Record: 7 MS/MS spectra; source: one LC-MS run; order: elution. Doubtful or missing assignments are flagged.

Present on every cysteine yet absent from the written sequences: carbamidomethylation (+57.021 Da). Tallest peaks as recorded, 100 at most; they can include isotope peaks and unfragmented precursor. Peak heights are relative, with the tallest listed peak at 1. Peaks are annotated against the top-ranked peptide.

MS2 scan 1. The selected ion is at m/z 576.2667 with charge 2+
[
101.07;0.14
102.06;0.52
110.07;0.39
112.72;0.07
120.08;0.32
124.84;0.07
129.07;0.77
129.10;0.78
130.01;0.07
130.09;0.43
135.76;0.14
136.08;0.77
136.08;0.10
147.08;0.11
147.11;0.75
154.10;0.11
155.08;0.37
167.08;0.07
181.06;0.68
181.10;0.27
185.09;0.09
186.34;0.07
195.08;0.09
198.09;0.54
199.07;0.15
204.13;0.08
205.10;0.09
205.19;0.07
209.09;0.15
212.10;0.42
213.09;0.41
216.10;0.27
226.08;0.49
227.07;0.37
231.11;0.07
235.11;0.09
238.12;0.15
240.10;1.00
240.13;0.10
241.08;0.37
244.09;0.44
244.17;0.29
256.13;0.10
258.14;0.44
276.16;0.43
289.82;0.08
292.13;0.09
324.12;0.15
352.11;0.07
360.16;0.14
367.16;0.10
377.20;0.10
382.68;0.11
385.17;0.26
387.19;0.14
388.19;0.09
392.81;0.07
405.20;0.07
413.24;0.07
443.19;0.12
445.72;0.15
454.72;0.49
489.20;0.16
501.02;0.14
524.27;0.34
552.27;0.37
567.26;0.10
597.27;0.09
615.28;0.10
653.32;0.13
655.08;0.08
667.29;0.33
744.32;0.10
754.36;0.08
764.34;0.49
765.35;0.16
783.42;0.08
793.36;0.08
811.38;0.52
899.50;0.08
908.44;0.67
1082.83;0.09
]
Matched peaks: 147.11 (y_1 +K); 276.16 (y_2 +E); 377.20 (y_3 +T); 524.27 (y_4 +F); 653.32 (y_5 +E); 754.36 (y_6 +T); 811.38 (y_7 +G); 908.44 (y_8 +P); 454.72 (y_8++); 244.09 (b_2 +QD); 129.10 (y_1-H2O); 130.09 (y_1-NH3); 258.14 (y_2-H2O); 445.72 (y_8-H2O++); 226.08 (b_2-H2O); 227.07 (b_2-NH3); 324.12 (b_3-NH3); 101.07 (a_1); 216.10 (a_2); 567.26 (precursor-H2O++); 238.12 (PGT-H2O internal); 256.13 (PGT internal); 385.17 (PGTE internal); 102.06 (imm. E); 120.08 (imm. F)
Best hit: QDPGTEFTEK
Estimated probability: 0.99

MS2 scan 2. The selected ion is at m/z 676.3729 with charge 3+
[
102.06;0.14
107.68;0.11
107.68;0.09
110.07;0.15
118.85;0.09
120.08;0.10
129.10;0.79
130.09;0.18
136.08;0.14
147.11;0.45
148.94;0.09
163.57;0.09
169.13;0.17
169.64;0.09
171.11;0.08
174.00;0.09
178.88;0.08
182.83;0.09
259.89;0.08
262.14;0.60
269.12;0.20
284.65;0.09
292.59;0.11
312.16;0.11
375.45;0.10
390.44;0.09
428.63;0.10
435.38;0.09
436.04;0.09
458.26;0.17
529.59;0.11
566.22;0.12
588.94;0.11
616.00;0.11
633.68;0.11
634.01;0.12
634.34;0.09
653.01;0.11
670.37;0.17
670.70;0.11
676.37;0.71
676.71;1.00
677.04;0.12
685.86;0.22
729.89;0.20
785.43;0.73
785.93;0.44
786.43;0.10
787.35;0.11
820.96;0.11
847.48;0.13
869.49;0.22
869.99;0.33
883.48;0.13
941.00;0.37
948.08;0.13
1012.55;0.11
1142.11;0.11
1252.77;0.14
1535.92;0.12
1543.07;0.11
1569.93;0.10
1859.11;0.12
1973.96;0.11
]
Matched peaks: 147.11 (y_1 +K); 262.14 (y_2 +D); 458.26 (y_4 +PV); 820.96 (y_14++); 685.86 (b_11++); 785.43 (b_13++ +AK); 883.48 (b_15++ +PV); 941.00 (b_16++ +D); 129.10 (y_1-H2O); 130.09 (y_1-NH3); 269.12 (b_2-NH3); 102.06 (a_1); 670.37 (precursor-H2O+++); 676.37 (precursor+++); 312.16 (PVD internal); 110.07 (imm. H); 120.08 (imm. F); 670.70 (precursor-H2O+++ isotope); 676.71 (precursor+++ isotope); 677.04 (precursor+++ 2nd isotope); 785.93 (b_13++ isotope); 786.43 (b_13++ 2nd isotope)
Best hit: ERTHFTVRLTEAKPVDK
Estimated probability: 0.90

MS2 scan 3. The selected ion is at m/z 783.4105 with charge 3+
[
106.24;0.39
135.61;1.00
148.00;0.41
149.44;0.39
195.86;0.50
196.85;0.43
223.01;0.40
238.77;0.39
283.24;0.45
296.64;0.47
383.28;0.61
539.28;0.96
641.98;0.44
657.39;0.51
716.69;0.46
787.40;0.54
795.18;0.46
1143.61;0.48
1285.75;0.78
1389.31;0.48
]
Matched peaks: 1143.61 (y_10); 383.28 (b_3 +LLR); 657.39 (b_5 +HH); 539.28 (b_8++ +YEQ)
Best hit: LLRHHYEQQQEDLARNLGK
Estimated probability: 0.60

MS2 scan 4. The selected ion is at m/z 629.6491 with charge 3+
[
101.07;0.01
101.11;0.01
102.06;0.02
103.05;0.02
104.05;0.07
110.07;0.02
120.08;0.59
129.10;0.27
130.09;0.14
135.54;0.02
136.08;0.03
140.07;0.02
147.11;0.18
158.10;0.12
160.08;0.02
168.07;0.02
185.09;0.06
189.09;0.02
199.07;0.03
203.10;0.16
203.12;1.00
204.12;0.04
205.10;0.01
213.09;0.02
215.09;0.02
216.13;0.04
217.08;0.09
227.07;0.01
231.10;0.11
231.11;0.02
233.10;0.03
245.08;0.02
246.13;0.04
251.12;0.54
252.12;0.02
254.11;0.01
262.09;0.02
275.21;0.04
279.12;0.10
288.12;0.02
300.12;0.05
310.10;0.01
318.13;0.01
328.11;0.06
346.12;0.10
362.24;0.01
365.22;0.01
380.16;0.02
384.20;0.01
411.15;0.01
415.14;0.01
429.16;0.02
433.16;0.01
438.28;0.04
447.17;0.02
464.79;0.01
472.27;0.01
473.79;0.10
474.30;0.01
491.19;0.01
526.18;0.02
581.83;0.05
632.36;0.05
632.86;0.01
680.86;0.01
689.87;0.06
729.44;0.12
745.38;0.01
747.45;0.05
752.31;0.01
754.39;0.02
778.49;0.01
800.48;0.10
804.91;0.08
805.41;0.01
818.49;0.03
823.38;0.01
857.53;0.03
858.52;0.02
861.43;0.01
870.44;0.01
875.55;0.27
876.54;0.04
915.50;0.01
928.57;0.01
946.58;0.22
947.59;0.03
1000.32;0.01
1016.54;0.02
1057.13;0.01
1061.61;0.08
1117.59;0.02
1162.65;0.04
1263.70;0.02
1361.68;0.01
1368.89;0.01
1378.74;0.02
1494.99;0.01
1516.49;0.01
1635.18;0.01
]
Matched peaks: 147.11 (y_1 +K); 275.21 (y_2 +K); 362.24 (y_3 +S); 778.49 (y_6 +FRL); 875.55 (y_7 +P); 438.28 (y_7++); 946.58 (y_8 +A); 473.79 (y_8++); 1061.61 (y_9 +D); 1162.65 (y_10 +T); 581.83 (y_10++); 1263.70 (y_11 +T); 632.36 (y_11++); 1378.74 (y_12 +D); 689.87 (y_12++); 754.39 (y_13++ +E); 804.91 (y_14++ +T); 870.44 (y_15++ +M); 279.12 (b_2 +FM); 380.16 (b_3 +T); 129.10 (y_1-H2O); 130.09 (y_1-NH3); 857.53 (y_7-H2O); 858.52 (y_7-NH3); 928.57 (y_8-H2O); 464.79 (y_8-H2O++); 680.86 (y_12-H2O++); 745.38 (y_13-H2O++); 861.43 (y_15-H2O++); 491.19 (b_4-H2O); 251.12 (a_2); 185.09 (TT-H2O internal); 189.09 (DT-CO internal); 199.07 (DT-H2O internal); 203.10 (TT internal); 205.10 (MT-CO internal); 213.09 (TE-H2O internal); 215.09 (MT-H2O internal); 216.13 (SK internal); 217.08 (DT internal); 227.07 (ED-H2O internal); 231.10 (TE internal); 233.10 (MT internal); 245.08 (ED internal); 288.12 (TDA internal); 300.12 (DTT-H2O internal); 318.13 (DTT internal); 328.11 (TED-H2O internal); 346.12 (TED internal); 433.16 (DTTD internal); 447.17 (TEDT internal); 472.27 (APFR internal); 729.44 (PFRLSK internal); 101.11 (imm. K); 102.06 (imm. E); 104.05 (imm. M); 120.08 (imm. F); 252.12 (a_2 isotope); 474.30 (y_8++ isotope); 632.86 (y_11++ isotope); 805.41 (y_14++ isotope); 876.54 (y_7 isotope); 947.59 (y_8 isotope)
Best hit: FMTEDTTDAPFRLSKK
Estimated probability: 0.99

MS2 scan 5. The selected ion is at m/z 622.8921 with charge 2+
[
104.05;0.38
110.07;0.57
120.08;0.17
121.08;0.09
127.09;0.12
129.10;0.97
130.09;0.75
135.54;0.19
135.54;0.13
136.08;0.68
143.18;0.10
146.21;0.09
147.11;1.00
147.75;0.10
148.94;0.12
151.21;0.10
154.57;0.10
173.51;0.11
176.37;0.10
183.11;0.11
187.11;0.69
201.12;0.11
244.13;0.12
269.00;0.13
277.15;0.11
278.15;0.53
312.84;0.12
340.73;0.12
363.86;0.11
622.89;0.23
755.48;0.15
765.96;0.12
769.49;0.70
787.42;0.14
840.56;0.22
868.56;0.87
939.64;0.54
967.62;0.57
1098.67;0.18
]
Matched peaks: 147.11 (y_1 +K); 278.15 (y_2 +M); 769.49 (b_7); 868.56 (b_8 +V); 967.62 (b_9 +V); 1098.67 (b_10 +M); 129.10 (y_1-H2O); 130.09 (y_1-NH3); 340.73 (b_6-H2O++); 840.56 (a_8); 939.64 (a_9); 622.89 (precursor++); 104.05 (imm. M)
Best hit: ITRLITAVVMK
Estimated probability: 0.90

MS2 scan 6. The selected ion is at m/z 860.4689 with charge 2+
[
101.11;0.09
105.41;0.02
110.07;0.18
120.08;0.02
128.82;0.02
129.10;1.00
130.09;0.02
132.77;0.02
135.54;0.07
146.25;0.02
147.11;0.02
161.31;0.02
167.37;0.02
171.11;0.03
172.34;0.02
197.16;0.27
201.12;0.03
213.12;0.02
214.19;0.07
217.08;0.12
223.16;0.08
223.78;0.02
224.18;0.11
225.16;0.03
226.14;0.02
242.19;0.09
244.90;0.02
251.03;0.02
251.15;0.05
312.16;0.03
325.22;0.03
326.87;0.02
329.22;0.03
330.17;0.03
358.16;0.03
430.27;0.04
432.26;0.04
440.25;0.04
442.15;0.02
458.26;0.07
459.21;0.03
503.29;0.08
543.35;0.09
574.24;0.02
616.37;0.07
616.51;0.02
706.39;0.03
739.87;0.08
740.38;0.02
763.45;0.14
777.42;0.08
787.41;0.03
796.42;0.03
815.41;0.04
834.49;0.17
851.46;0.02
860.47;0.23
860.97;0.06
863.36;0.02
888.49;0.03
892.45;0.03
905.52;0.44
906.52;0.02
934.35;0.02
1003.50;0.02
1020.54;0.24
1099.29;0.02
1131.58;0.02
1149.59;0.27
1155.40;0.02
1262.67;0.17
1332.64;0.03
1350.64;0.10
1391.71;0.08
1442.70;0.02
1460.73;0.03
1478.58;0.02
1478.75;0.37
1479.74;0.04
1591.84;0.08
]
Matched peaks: 147.11 (y_1 +K); 432.26 (y_3 +RE); 503.29 (y_4 +A); 616.37 (y_5 +L); 763.45 (y_6 +F); 834.49 (y_7 +A); 905.52 (y_8 +A); 1020.54 (y_9 +D); 1149.59 (y_10 +E); 1262.67 (y_11 +I); 1391.71 (y_12 +E); 1478.75 (y_13 +S); 739.87 (y_13++); 1591.84 (y_14 +I); 796.42 (y_14++); 242.19 (b_2 +KI); 329.22 (b_3 +S); 458.26 (b_4 +E); 815.41 (b_7 +IED); 787.41 (b_14++); 129.10 (y_1-H2O); 130.09 (y_1-NH3); 888.49 (y_8-NH3); 1131.58 (y_10-H2O); 1460.73 (y_13-H2O); 224.18 (b_2-H2O); 225.16 (b_2-NH3); 440.25 (b_4-H2O); 101.11 (a_1); 214.19 (a_2); 430.27 (a_4); 851.46 (precursor-H2O++); 860.47 (precursor++); 201.12 (IS internal); 217.08 (SE internal); 312.16 (ISE-H2O internal); 330.17 (ISE internal); 358.16 (IED internal); 459.21 (SEIE internal); 120.08 (imm. F); 740.38 (y_13++ isotope); 860.97 (precursor++ isotope); 906.52 (y_8 isotope)
Best hit: KISEIEDAAFLAREK
Estimated probability: 0.99

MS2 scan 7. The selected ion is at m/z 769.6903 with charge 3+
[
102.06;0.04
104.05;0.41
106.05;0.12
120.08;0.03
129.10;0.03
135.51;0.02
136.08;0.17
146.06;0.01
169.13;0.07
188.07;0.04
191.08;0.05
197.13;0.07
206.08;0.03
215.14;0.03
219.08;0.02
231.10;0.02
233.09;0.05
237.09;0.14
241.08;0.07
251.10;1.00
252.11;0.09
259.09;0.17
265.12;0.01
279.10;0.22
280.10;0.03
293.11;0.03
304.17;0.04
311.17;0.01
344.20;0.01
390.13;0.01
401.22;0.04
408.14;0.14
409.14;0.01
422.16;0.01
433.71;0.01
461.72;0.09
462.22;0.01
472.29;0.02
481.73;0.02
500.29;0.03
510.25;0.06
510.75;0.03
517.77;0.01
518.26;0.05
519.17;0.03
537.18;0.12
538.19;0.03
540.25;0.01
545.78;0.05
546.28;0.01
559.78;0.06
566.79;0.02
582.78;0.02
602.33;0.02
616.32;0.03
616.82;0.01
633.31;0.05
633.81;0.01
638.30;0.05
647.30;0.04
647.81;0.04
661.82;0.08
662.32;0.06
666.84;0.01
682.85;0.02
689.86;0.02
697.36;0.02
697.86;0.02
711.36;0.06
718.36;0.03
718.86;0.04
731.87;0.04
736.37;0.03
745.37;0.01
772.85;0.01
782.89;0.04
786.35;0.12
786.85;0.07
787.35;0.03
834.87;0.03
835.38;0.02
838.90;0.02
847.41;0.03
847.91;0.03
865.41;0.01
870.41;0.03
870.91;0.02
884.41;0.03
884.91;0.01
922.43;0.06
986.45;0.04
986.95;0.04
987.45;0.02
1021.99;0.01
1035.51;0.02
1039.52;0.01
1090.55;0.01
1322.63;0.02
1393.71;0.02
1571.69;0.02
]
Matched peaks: 106.05 (y_1 +S); 237.09 (y_2 +M); 540.25 (y_5 +FGV); 736.37 (y_7 +PV); 279.10 (b_2 +DY); 408.14 (b_3 +E); 537.18 (b_4 +E); 1571.69 (b_13); 786.35 (b_13++); 834.87 (b_14++ +P); 884.41 (b_15++ +V); 986.45 (b_17++ +FG); 219.08 (y_2-H2O); 718.36 (y_7-H2O); 390.13 (b_3-H2O); 519.17 (b_4-H2O); 251.10 (a_2); 169.13 (PV-CO internal); 197.13 (PV internal); 231.10 (EE-CO internal); 241.08 (EE-H2O internal); 259.09 (EE internal); 265.12 (YE-CO internal); 293.11 (YE internal); 304.17 (VFG internal); 311.17 (NPV internal); 344.20 (PVF internal); 401.22 (PVFG internal); 422.16 (YEE internal); 500.29 (PVFGV internal); 102.06 (imm. E); 104.05 (imm. M); 120.08 (imm. F); 136.08 (imm. Y); 252.11 (a_2 isotope); 280.10 (b_2 isotope); 409.14 (b_3 isotope); 538.19 (b_4 isotope); 786.85 (b_13++ isotope); 787.35 (b_13++ 2nd isotope); 835.38 (b_14++ isotope); 884.91 (b_15++ isotope); 986.95 (b_17++ isotope); 987.45 (b_17++ 2nd isotope)
Best hit: DYEEIGPSICRHNPVFGVMS
Estimated probability: 0.99

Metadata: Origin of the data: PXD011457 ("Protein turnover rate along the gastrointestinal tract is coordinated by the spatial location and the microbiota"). Sample origin: Mus musculus. Epithelial cells were lysed in boiling SDS buffer, digested with LysC by FASP and fractionated by SAX into pH fractions. Mucus samples were prepared by FASP with guanidinium chloride. Analysis was by nanoLC-MS/MS on a Q Exactive. Sample details: fraction: SAX fraction pH 3. Acquired with HCD fragmentation.